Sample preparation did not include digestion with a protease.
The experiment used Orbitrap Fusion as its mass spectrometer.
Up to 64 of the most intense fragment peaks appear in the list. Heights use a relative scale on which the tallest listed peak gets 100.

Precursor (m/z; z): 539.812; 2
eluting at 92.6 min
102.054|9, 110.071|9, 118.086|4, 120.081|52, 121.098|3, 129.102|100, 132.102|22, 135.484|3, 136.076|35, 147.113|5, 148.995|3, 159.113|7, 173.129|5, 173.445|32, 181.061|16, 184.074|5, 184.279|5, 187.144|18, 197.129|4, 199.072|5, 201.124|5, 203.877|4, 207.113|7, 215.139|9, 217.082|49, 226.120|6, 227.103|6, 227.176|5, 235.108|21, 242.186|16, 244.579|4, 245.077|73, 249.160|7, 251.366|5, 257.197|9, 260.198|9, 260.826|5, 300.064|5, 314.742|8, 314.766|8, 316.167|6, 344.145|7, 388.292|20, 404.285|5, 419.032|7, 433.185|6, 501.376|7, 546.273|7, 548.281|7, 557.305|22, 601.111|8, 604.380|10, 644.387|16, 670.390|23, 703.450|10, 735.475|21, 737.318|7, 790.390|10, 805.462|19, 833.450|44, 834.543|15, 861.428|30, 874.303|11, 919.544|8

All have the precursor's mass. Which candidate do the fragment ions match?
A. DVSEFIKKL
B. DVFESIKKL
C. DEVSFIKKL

Selected: C, DEVSFIKKL. The b and y ions that match come to 4 for A, 4 for B and 8 for C.

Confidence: 99%
Annotation:
- 102.054: immonium E
- 120.081: immonium F
- 132.102: y1
- 217.082: a2
- 242.186: y2-H2O
- 245.077: b2
- 260.198: y2
- 344.145: b3
- 388.292: y3
- 501.376: y4
- 735.475: y6
- 834.543: y7